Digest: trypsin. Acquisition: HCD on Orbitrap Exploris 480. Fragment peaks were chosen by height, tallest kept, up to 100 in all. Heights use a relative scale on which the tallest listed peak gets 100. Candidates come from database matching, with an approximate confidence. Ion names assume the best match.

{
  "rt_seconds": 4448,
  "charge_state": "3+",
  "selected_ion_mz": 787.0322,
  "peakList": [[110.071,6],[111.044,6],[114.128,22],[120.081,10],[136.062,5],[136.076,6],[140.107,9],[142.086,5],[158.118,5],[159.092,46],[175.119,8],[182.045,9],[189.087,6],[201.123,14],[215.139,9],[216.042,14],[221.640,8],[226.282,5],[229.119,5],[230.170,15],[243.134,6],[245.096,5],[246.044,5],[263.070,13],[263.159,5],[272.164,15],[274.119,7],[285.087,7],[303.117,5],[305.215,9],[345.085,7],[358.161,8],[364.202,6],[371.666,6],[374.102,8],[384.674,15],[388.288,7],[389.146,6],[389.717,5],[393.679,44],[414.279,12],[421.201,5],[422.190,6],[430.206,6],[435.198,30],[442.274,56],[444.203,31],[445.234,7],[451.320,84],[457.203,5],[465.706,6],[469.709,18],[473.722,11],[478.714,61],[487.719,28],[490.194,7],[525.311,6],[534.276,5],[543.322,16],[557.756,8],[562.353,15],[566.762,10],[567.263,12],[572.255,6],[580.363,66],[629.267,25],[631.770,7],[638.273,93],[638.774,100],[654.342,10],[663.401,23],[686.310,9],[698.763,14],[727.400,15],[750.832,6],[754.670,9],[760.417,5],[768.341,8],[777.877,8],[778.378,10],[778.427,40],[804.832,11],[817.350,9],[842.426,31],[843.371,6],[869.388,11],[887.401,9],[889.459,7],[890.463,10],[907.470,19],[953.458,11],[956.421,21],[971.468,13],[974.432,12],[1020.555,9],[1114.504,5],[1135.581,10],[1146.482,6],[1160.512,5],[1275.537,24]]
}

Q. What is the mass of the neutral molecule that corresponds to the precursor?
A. It is 2358.075 Da, since (m/z − 1.00728) × 3 gives that value.

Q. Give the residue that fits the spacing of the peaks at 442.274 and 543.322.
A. The spacing comes out at 101.048. That corresponds to threonine (T), residue mass 101.048.

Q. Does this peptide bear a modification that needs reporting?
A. Yes, specifically a TMTpro tag on the N-terminus, phosphorylation on Y3, oxidation on M11 and a TMTpro tag on K13.

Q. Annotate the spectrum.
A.
| m/z | ion |
|---|---|
| 451.320 | y(1) |
| 580.363 | y(2) |
| 727.400 | y(3) |
| 364.202 | y(3)^2 |
| 842.426 | y(4) |
| 971.468 | y(5) |
| 442.274 | b(1) |
| 221.640 | b(1)^2 |
| 543.322 | b(2) |
| 272.164 | b(2)^2 |
| 393.679 | b(3)^2 |
| 887.401 | b(4) |
| 444.203 | b(4)^2 |
| 974.432 | b(5) |
| 487.719 | b(5)^2 |
| 1160.512 | b(6) |
| 1275.537 | b(7) |
| 638.273 | b(7)^2 |
| 562.353 | y(2)-H2O |
| 663.401 | y(3)-CH4SO |
| 778.427 | y(4)-CH4SO |
| 907.470 | y(5)-CH4SO |
| 953.458 | y(5)-H2O |
| 1020.555 | y(6)-CH4SO |
| 1135.581 | y(7)-CH4SO |
| 525.311 | b(2)-H2O |
| 263.159 | b(2)-H2O^2 |
| 768.341 | b(3)-H2O |
| 384.674 | b(3)-H2O^2 |
| 869.388 | b(4)-H2O |
| 435.198 | b(4)-H2O^2 |
| 956.421 | b(5)-H2O |
| 478.714 | b(5)-H2O^2 |
| 629.267 | b(7)-H2O^2 |
| 414.279 | a(1) |
| 189.087 | internal-TS |
| 201.123 | internal-DL-CO |
| 215.139 | internal-LE-CO |
| 229.119 | internal-DL |
| 243.134 | internal-LE |
| 263.070 | internal-DM(+15.99) |
| 274.119 | internal-SW |
| 345.085 | internal-TY(+79.97) |
| 358.161 | internal-DLE |
| 389.146 | internal-SWD |
| 490.194 | internal-TSWD |
| 110.071 | immonium H |
| 136.076 | immonium Y |
| 159.092 | immonium W |
| 216.042 | immonium Y(ph) |
| 305.215 | tag ion |
| 638.774 | b(7)^2 13C |

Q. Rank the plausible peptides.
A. (+304.21)-HTY(+79.97)TSWDLEDM(+15.99)EK(+304.21) (confidence 99%)

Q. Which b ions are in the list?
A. b1, b2, b3, b4, b5, b6 and b7.

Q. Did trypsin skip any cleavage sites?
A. It has none.

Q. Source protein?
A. Rho GTPase-activating protein 32 (ARHGAP32, A7KAX9), residues 1737 to 1749.

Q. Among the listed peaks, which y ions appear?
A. y1, y2, y3, y4 and y5.